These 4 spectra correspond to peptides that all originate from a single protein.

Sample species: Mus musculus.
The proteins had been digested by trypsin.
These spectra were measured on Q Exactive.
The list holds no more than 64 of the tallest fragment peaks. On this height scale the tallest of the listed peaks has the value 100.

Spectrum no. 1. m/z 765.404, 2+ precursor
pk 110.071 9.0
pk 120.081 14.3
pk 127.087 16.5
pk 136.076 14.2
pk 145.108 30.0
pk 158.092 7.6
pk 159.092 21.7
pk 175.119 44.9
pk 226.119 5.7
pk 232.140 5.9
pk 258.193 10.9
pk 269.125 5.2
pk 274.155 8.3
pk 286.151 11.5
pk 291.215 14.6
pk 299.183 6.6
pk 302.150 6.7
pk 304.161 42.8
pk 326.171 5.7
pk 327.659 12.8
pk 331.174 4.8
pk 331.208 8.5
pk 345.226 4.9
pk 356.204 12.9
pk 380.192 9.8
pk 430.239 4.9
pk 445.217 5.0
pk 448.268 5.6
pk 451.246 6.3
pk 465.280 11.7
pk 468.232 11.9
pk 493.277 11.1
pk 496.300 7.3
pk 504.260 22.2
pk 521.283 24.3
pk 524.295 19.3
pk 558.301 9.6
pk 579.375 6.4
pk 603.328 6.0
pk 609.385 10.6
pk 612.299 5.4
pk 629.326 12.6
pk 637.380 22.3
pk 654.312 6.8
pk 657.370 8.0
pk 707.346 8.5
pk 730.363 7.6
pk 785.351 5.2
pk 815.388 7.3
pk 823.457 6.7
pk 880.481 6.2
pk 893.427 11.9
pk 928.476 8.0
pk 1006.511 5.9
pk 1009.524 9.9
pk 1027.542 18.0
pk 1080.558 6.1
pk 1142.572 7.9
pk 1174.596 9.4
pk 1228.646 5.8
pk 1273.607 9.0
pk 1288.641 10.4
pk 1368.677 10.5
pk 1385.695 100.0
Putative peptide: (itraq4)-PGGPALWGEAFQR
Conf.: 0.99
Peak annotations: 120.081 imm F, 145.108 tag ion, 158.092 y1-NH3, 159.092 imm W, 175.119 y1, 226.119 internal-GPA, 286.151 y2-NH3, 299.183 b2, 356.204 b3, 496.300 a5, 504.260 y4-NH3, 521.283 y4, 524.295 b5, 609.385 a6, 637.380 b6, 707.346 y6, 823.457 b7, 880.481 b8, 893.427 y7, 1006.511 y8, 1009.524 b9, 1080.558 b10, 1174.596 y10, 1288.641 y12

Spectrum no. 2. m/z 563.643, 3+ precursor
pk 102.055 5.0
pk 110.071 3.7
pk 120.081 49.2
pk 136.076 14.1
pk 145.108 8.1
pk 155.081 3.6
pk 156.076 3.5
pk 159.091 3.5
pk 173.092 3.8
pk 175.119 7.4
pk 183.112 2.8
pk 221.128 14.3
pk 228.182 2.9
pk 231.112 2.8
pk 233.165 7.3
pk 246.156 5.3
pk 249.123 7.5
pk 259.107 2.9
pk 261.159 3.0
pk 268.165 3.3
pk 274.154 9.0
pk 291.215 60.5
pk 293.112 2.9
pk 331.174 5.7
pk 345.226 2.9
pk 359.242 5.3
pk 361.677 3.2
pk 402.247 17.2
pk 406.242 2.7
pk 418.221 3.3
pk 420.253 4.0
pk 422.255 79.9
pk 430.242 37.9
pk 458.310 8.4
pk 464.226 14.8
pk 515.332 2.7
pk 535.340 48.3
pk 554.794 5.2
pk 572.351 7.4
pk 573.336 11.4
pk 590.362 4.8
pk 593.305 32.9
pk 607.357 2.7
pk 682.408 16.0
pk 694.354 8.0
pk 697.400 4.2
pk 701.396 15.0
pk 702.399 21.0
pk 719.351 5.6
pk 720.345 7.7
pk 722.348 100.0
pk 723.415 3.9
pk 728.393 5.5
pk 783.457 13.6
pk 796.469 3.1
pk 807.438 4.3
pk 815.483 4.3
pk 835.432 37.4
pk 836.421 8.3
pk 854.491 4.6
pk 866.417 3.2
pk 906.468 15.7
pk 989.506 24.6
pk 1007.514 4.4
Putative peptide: (itraq4)-EGVYELATFLMK(itraq4)
Conf.: 0.99
Peak annotations: 102.055 imm E, 120.081 imm F, 136.076 imm Y, 145.108 tag ion, 155.081 internal-AT-H2O, 173.092 internal-AT, 221.128 internal-TF-CO, 231.112 internal-TF-H2O, 233.165 internal-FL-CO, 246.156 a1, 249.123 internal-TF, 261.159 internal-FL, 274.154 b1, 291.215 y1, 293.112 internal-YE, 331.174 b2, 402.247 a3, 422.255 y2, 430.242 b3, 535.340 y3, 593.305 b4, 682.408 y4, 694.354 a5, 722.348 b5, 783.457 y5, 807.438 a6, 835.432 b6, 854.491 y6, 906.468 b7, 989.506 b8-H2O, 1007.514 b8

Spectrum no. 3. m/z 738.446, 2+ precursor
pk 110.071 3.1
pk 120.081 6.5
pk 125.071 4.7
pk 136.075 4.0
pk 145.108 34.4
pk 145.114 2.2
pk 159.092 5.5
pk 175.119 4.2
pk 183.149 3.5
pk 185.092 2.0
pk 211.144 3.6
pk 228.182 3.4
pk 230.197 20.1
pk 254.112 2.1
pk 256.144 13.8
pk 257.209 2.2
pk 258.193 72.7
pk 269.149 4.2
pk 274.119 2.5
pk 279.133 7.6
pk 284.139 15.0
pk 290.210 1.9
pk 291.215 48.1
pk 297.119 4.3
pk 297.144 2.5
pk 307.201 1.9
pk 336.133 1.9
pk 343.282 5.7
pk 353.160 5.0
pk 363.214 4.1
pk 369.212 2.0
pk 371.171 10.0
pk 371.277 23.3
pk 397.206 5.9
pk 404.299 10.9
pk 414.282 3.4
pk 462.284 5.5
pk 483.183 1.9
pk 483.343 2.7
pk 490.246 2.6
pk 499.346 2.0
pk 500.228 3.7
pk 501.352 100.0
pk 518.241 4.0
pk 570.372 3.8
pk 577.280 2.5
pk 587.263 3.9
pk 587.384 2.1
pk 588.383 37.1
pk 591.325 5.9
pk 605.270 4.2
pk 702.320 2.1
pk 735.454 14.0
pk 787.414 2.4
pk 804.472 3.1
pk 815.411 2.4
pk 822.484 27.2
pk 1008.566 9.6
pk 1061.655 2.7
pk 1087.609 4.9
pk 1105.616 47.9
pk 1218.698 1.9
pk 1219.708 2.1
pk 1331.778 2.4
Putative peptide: (itraq4)-LIPWSFSPLK(itraq4)
Conf.: 0.99
Peak annotations: 120.081 imm F, 145.108 tag ion, 159.092 imm W, 183.149 internal-IP-CO, 185.092 internal-SP, 211.144 internal-IP, 230.197 a1, 256.144 internal-PW-CO, 258.193 b1, 274.119 internal-WS, 284.139 internal-PW, 291.215 y1, 343.282 a2, 353.160 internal-PWS-H2O, 371.171 internal-PWS, 371.277 b2, 404.299 y2, 483.343 y3-H2O, 501.352 y3, 518.241 internal-PWSF, 570.372 y4-H2O, 588.383 y4, 605.270 internal-PWSFS, 702.320 internal-PWSFSP, 735.454 y5, 804.472 y6-H2O, 822.484 y6, 1008.566 y7, 1087.609 y8-H2O, 1105.616 y8, 1218.698 y9, 1219.708 y9+i

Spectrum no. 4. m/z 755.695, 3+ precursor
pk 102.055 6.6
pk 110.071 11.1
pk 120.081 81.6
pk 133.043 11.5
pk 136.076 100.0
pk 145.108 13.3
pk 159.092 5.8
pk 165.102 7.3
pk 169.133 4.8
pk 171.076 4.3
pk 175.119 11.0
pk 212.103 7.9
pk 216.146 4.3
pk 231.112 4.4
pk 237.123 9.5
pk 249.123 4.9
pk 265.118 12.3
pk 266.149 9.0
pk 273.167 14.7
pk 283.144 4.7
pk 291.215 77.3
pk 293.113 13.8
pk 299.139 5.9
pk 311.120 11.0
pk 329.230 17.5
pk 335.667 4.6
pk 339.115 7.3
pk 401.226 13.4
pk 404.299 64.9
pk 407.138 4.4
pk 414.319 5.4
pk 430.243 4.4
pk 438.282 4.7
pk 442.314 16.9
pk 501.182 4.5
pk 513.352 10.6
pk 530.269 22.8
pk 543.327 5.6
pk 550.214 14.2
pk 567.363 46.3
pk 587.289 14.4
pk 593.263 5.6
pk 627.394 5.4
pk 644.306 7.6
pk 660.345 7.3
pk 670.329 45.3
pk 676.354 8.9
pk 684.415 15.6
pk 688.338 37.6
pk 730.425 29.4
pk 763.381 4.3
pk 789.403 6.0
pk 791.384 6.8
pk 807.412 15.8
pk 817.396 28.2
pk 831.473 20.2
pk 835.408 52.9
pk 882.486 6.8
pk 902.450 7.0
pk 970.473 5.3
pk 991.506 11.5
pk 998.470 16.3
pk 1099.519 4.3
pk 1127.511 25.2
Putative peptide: (itraq4)-QQEGTFYEFC(cam)TYYLK(itraq4)
Conf.: 0.99
Peak annotations: 102.055 imm E, 120.081 imm F, 133.043 imm C(cam), 136.076 imm Y, 145.108 tag ion, 231.112 internal-TF-H2O, 237.123 internal-TY-CO, 249.123 internal-TF, 265.118 internal-TY, 273.167 b1, 291.215 y1, 293.113 internal-YE, 401.226 b2, 404.299 y2, 530.269 b3, 567.363 y3, 587.289 b4, 660.345 a5, 670.329 b5-H2O, 688.338 b5, 730.425 y4, 807.412 a6, 817.396 b6-H2O, 831.473 y5, 835.408 b6, 970.473 a7, 991.506 y6, 998.470 b7, 1099.519 a8, 1127.511 b8

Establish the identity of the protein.
Nipsnap homolog 3A (Nipsnap3a, B1AWZ3).

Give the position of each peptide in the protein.
QQEGTFYEFCTYYLK (31-45), EGVYELATFLMK (143-154), PGGPALWGEAFQR (155-167), LIPWSFSPLK (238-247).

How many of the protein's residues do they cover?
Out of 247 residues, 50; that is 20%.